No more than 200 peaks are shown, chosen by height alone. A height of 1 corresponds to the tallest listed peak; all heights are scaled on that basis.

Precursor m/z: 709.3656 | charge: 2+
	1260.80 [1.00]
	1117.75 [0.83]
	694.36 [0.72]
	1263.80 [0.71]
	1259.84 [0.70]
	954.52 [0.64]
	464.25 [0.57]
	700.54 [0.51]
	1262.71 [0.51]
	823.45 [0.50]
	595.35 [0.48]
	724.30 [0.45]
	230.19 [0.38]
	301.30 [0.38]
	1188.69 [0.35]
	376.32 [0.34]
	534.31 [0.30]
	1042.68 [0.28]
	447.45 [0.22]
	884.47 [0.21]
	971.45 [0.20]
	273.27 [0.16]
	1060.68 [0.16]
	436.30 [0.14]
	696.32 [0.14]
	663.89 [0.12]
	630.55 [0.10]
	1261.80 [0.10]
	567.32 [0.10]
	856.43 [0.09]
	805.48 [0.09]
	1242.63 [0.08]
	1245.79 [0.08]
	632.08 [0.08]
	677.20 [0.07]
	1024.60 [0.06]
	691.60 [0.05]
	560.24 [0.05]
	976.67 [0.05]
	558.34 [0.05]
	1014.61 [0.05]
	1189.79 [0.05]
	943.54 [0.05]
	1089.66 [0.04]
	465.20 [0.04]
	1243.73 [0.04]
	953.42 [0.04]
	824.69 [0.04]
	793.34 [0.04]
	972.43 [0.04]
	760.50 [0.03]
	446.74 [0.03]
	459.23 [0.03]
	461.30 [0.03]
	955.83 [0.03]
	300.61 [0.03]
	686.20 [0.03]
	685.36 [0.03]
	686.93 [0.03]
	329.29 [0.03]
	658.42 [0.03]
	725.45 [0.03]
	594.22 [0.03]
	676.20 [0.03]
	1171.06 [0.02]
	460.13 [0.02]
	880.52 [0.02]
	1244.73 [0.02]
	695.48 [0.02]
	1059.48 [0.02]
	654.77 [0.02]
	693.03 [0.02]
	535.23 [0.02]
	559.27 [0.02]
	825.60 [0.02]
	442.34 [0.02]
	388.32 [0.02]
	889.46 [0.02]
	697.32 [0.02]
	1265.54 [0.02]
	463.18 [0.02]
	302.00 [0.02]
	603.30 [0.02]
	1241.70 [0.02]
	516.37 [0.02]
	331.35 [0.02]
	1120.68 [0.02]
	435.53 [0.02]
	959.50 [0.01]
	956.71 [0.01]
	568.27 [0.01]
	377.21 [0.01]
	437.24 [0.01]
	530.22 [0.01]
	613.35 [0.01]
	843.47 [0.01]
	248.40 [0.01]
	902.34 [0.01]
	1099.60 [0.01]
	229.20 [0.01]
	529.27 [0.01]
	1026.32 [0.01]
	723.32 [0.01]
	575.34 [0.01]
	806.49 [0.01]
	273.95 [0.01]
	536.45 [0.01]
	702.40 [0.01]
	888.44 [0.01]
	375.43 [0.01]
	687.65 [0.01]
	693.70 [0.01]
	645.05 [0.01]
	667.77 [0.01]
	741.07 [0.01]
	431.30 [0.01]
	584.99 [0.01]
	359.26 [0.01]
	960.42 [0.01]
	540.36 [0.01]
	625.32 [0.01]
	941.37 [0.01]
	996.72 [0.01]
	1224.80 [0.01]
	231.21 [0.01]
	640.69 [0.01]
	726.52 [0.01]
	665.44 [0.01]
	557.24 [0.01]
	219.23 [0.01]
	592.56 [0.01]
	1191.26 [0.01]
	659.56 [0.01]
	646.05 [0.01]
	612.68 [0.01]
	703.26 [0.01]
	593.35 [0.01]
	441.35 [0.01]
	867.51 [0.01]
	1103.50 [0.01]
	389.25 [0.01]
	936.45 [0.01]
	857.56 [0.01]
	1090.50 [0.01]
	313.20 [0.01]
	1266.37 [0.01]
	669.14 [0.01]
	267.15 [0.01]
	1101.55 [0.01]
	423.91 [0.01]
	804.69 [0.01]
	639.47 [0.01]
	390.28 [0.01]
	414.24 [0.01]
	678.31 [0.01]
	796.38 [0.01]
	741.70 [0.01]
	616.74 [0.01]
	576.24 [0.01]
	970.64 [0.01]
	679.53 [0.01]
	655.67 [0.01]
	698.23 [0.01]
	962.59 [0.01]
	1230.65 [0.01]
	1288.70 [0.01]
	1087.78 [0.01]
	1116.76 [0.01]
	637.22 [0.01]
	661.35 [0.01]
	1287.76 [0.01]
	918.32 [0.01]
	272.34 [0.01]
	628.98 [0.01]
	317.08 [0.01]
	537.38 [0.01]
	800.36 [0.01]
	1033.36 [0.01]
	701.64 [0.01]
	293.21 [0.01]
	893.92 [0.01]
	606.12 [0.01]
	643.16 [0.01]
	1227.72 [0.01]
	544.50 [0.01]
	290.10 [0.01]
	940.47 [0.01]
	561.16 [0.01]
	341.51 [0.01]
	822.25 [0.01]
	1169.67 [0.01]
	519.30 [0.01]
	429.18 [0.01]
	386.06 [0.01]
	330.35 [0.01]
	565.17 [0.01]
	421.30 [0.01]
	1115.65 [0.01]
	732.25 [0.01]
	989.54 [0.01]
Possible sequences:
1. (tmt)-AYMEC(cam)SAK(tmt), 0.99
Chemical formula: C55[13C]8H102N12[15N]2O18S2
Observed mass: 1416.717 Da
Specificity: one end was not made by the enzyme
Order not fixed by the main ion series: none
Identified fragments: 273.27 a1; 301.30 b1; 376.32 y1; 377.21 y1 iso1; 436.30 a2; 447.45 y2; 464.25 b2; 465.20 b2 iso1; 534.31 y3; 535.23 y3 iso1; 567.32 a3; 595.35 b3; 694.36 y4; 695.48 y4 iso1; 696.32 a4; 700.54 p-H2O++; 724.30 b4; 725.45 b4 iso1; 805.48 y5-H2O; 806.49 y5-H2O iso1; 823.45 y5; 856.43 a5; 884.47 b5; 943.54 a6; 953.42 b6-H2O; 954.52 y6; 971.45 b6; 972.43 b6 iso1; 1024.60 b7-H2O; 1042.68 b7; 1117.75 y7

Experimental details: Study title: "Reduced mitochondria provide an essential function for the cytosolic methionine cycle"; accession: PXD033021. Taxonomy: Paratrimastix pyriformis. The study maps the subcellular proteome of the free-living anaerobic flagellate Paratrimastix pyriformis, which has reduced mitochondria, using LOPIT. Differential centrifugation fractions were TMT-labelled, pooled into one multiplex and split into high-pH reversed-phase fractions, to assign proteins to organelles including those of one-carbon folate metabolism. The sample: material: cells; tmt channels: differential centrifugation subcellular fractions (LOPIT). Peptides were generated by digestion with trypsin. Mass spectrometer: Orbitrap Fusion. Fragmentation method: CID. Fragment masses are of low resolution, good to about 0.5 m/z.